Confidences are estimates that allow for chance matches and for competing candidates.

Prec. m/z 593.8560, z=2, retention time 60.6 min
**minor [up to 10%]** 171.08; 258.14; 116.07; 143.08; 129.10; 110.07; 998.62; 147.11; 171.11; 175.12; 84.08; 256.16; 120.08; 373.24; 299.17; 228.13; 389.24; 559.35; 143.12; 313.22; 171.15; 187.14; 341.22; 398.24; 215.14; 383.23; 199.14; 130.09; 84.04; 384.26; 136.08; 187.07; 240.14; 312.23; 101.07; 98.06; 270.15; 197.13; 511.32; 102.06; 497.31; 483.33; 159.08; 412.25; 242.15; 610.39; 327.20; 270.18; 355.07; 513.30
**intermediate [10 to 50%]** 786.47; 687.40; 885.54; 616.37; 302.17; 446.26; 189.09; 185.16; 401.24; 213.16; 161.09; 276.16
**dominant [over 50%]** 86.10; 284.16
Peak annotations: 147.11 [y1 +K]; 276.16 [y2 +E]; 389.24 [y3 +I]; 446.26 [y4 +G]; 559.35 [y5 +I]; 616.37 [y6 +G]; 687.40 [y7 +A]; 786.47 [y8 +V]; 885.54 [y9 +V]; 998.62 [y10 +I]; 189.09 [b2 +ST]; 302.17 [b3 +I]; 401.24 [b4 +V]; 129.10 [y1-H2O]; 130.09 [y1-NH3]; 258.14 [y2-H2O]; 171.08 [b2-H2O]; 284.16 [b3-H2O]; 383.23 [b4-H2O]; 161.09 [a2]; 373.24 [a4]; 143.12 [int VA-CO]; 171.11 [int VA]; 171.15 [int VV-CO]; 185.16 [int IV-CO]; 187.14 [int TI-CO]; 197.13 [int TI-H2O]; 199.14 [int VV]; 213.16 [int IV]; 215.14 [int TI]; 228.13 [int VAG]; 242.15 [int AGI]; 270.18 [int VVA]; 299.17 [int AGIG]; 312.23 [int IVV]; 327.20 [int VVAG]; 341.22 [int VAGI]; 84.04 [E-H2O immonium]; 84.08 [K-NH3 immonium]; 86.10 [L/I immonium]; 102.06 [E immonium]
Assignment: STIVVAGIGIEK - near certain
Modifications: none | Formula: C53H95N13O17 | Precursor mass error: +0.5 ppm | Backbone bonds with an ion: 10 of 11 | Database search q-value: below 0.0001 | Source protein: Matrix-associated zinc metalloprotease FibA (fibA, Q1CZD2) | Residues: 456-467 | Measured neutral mass: 1185.697 Da | Stretches of unproven order: S1-T2

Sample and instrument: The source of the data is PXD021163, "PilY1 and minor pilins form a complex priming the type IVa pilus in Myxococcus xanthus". Species sampled: Myxococcus xanthus DK 1622. The study asks how PilY1 and four minor pilins contribute to type IVa pilus extension in Myxococcus xanthus. Label-free proteomics was used on whole-cell extracts of cells grown on CTT agar and on pull-downs of tagged PilY1.3 or PilW3 against tagged GFP controls, to find interaction partners within the pilus machine. The protein sample was treated with trypsin for digestion. The spectra were recorded on Q Exactive.